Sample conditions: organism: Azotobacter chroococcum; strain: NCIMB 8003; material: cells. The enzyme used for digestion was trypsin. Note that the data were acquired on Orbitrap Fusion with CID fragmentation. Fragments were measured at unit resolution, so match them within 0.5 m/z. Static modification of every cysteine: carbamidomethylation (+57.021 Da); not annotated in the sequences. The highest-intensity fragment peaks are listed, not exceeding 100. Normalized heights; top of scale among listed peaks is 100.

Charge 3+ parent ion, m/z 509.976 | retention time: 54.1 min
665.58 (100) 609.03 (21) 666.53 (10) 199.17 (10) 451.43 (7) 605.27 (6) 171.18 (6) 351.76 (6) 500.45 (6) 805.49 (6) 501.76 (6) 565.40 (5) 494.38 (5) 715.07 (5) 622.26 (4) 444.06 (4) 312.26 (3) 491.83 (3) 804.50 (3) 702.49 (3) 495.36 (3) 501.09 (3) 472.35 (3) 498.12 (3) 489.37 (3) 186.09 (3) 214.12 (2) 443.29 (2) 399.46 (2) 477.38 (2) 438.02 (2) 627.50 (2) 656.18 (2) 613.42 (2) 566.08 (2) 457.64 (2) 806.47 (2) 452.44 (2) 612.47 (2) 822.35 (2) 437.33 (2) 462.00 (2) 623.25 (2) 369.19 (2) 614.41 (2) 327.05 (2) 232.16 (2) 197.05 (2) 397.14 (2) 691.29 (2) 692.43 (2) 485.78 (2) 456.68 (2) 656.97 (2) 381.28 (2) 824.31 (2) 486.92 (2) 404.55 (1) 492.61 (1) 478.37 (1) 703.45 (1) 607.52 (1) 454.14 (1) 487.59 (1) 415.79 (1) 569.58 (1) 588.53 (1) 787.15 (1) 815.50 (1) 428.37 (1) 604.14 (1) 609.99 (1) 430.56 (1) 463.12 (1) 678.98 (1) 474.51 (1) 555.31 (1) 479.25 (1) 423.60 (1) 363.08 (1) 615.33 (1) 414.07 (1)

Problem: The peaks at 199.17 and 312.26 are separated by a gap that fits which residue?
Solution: The interval measures 113.09 and matches leucine or isoleucine (L/I), residue mass 113.08.

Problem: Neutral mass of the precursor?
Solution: Mass (neutral) 1526.906 Da, computed as (m/z − 1.00728) × 3.

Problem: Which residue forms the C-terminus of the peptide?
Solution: Arginine, symbol R.

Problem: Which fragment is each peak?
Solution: y12^2 at 665.58, y11^2 at 609.03, b2 at 199.17, y8^2 at 451.43, y5 at 605.27, a2 at 171.18, y10^2 at 565.40, b5-H2O at 494.38, y13^2 at 715.07, b3 at 312.26, y6 at 702.49, b4 at 399.46, b6 at 627.50, y6+i at 703.45

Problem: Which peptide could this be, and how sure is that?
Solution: VVLSIDAKPPYGIR
Certainty: 99%
Next best: none

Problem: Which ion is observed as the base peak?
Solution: Ion y12^2 is the peak at m/z 665.58: the last 12 residues (LSIDAKPPYGIR), charge 2+.

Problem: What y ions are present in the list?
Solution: y5, y6, y8, y10, y11, y12 and y13.

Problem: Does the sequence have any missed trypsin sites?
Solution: It has none.

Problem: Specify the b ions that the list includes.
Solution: b2, b3, b4 and b6.